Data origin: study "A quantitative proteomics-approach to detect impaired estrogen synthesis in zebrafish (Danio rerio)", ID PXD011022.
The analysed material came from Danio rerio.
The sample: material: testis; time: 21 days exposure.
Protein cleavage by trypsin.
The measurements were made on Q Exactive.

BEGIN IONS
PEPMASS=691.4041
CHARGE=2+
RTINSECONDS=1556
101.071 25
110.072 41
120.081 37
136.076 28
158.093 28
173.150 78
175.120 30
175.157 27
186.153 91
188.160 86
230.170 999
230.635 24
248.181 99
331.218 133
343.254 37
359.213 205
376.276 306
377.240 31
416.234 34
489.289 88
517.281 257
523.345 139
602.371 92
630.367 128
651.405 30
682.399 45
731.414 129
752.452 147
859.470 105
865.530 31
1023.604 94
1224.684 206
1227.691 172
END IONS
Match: (tmt)-EGTITQFK(tmt) (very high, 99%)
Modifications: a TMT 6/10/11-plex tag on the N-terminus and a TMT 6/10/11-plex tag on K8
Chemical formula: C57[13C]8H106N12[15N]2O18
Calculated mass: 1380.8019 Da
Precursor mass error: -5.9 ppm
Matched intensity: 76%
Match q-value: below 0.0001
Source protein: Hemopexin (hpx, Q6PHG2)
Protein positions: 390-397
Protein's organism: Danio rerio
Neutral mass: 1380.794 Da
Order taken from the database: none
Peak labels: 230.170 -> intact tag, 376.276 -> y1, 517.281 -> b3, 359.213 -> b1, 752.452 -> y4, 523.345 -> y2, 331.218 -> a1, 731.414 -> b5, 630.367 -> b4, 859.470 -> b6, 1023.604 -> y7, 602.371 -> a4, 489.289 -> a3, 682.399 -> precursor-H2O++, 120.081 -> immonium F, 416.234 -> b2, 865.530 -> y5, 651.405 -> y3, 101.071 -> immonium Q